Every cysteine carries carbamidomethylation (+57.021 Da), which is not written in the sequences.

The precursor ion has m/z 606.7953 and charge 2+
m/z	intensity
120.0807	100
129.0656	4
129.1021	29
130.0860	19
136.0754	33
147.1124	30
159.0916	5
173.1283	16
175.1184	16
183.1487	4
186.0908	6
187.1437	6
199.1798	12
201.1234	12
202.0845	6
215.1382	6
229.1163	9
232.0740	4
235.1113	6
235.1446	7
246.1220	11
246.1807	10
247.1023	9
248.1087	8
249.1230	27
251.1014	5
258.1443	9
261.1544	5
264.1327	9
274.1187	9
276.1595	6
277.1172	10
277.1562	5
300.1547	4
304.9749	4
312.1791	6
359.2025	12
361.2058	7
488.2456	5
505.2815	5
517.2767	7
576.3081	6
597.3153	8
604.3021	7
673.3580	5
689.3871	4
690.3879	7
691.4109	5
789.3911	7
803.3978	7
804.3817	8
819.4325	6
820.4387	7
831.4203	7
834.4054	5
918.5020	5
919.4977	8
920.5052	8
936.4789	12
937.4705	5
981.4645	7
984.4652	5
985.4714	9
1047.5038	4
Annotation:
  147.1124 y(1)
  246.1807 y(2)
  361.2058 y(3)
  936.4789 y(8)
  277.1172 b(2)
  129.1021 y(1)-H2O
  130.0860 y(1)-NH3
  359.2025 y(6)-H2O++
  1047.5038 y(9)-H2O
  249.1230 a(2)
  120.0807 immonium F
Candidates, best first: {"FESNNFLDVK": 0.90}
Molecular formula: C55H81N13O18 | Backbone bonds with an ion: 4 of 9 | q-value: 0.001 | Residues whose order the peaks leave open: F1-E2, S3-L7

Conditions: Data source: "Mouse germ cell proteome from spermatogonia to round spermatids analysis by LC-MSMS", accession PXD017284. The sample was sourced from Mus musculus. The sample: material: male germ cells; time: round spermatids; fraction: fraction 1. Proteins were proteolysed with trypsin. The measurements used Q Exactive HF as the mass spectrometer and HCD for fragmentation.